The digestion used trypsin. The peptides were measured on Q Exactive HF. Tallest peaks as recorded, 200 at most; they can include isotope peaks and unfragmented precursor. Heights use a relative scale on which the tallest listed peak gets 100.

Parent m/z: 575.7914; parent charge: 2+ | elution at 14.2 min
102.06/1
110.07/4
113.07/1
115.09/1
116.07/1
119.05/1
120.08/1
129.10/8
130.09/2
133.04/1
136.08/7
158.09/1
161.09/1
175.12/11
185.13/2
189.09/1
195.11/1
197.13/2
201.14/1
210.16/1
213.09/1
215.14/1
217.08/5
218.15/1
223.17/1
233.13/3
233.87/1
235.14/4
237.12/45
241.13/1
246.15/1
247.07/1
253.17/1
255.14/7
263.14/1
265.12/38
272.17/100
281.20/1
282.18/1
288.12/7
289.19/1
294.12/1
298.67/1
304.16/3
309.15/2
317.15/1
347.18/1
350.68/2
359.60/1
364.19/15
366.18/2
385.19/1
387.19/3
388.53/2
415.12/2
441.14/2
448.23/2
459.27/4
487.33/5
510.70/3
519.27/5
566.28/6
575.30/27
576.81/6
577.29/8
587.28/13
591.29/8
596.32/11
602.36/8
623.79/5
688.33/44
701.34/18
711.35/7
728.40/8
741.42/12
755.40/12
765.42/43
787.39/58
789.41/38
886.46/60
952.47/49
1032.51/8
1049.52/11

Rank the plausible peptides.
1) TYVVTAEDPR: 0.99

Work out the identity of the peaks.
y1 = 175.12; y2 = 272.17; y5 = 587.28; y6 = 688.33; y7 = 787.39; y8 = 886.46; y9 = 1049.52; b2 = 265.12; b3 = 364.19; y1-NH3 = 158.09; y2-NH3 = 255.14; y9-NH3 = 1032.51; a2 = 237.12; int DP = 213.09; int YV-CO = 235.14; int YV = 263.14; Imm-E = 102.06; Imm-Y = 136.08

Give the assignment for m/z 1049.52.
The peak at m/z 1049.52 is the ion y9, which here means the last 9 residues (YVVTAEDPR), charge 1+.

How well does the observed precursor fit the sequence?
The deviation from the calculated m/z of 575.7906 is +1.4 ppm.

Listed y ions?
y1, y2, y5, y6, y7, y8 and y9.

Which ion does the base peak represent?
At m/z 272.17 the ion is y2, which denotes the last 2 residues (PR), charge 1+.